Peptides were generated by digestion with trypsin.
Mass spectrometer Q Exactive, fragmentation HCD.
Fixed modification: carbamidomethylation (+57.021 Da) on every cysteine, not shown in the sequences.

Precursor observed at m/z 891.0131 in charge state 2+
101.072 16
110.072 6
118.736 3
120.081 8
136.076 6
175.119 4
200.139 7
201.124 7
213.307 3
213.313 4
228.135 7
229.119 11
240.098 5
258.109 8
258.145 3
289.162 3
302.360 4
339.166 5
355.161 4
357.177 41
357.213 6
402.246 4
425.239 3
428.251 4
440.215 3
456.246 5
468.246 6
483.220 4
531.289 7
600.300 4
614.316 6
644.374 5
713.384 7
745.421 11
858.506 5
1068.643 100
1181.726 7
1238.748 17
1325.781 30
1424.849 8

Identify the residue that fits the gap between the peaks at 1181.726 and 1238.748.
Here the gap is 57.022, a match for glycine (G) with its residue mass of 57.021.

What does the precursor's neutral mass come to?
1780.012 Da. Working: subtract the proton mass 1.00728 from the m/z, then multiply by 2.

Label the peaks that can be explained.
175.119 [y1], 289.162 [y2], 402.246 [y3], 531.289 [y4], 644.374 [y5], 745.421 [y6], 858.506 [y7], 1068.643 [y9], 1181.726 [y10], 1238.748 [y11], 1325.781 [y12], 1424.849 [y13], 229.119 [b2], 357.177 [b3], 456.246 [b4], 600.300 [b6], 713.384 [b7], 339.166 [b3-18], 201.124 [a2], 428.251 [a4], 200.139 [internal QV-28], 228.135 [internal QV], 240.098 [internal EQ-18], 258.109 [internal EQ], 258.145 [internal SGL], 357.213 [internal VSGL], 101.072 [Q immonium]

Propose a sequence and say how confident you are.
1) VEQVSGLPLLTIEINR, 99%

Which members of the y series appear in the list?
y1, y2, y3, y4, y5, y6, y7, y9, y10, y11, y12 and y13.

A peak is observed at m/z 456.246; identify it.
The ion at m/z 456.246 is b4, corresponding to the first 4 residues (VEQV), charge 1+.